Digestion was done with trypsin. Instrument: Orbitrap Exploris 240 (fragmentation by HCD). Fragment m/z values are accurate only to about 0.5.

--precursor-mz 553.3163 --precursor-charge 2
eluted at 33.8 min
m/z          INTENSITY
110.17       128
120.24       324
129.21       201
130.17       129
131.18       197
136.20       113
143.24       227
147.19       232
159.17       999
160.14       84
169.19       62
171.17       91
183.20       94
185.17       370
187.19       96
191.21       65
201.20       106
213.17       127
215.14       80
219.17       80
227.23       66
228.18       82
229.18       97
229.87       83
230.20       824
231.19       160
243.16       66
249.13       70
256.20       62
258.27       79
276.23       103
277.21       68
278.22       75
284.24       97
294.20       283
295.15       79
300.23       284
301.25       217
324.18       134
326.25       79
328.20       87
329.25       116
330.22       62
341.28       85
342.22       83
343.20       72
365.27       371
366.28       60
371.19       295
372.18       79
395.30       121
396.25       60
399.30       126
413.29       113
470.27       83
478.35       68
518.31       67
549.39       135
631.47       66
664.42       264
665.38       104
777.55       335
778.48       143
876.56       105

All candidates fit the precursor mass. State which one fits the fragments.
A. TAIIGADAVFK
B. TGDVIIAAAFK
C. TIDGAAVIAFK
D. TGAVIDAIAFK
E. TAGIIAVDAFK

Best fit: D

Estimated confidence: 99%
Fragment matches: 120.24 is imm. F, 129.21 is y1-H2O, 131.18 is a2, 147.19 is y1, 159.17 is b2, 230.20 is b3, 276.23 is y2-H2O, 294.20 is y2, 329.25 is b4, 365.27 is y3, 366.28 is y3 isotope, 478.35 is y4, 549.39 is y5, 664.42 is y6, 665.38 is y6 isotope, 777.55 is y7, 778.48 is y7 isotope, 876.56 is y8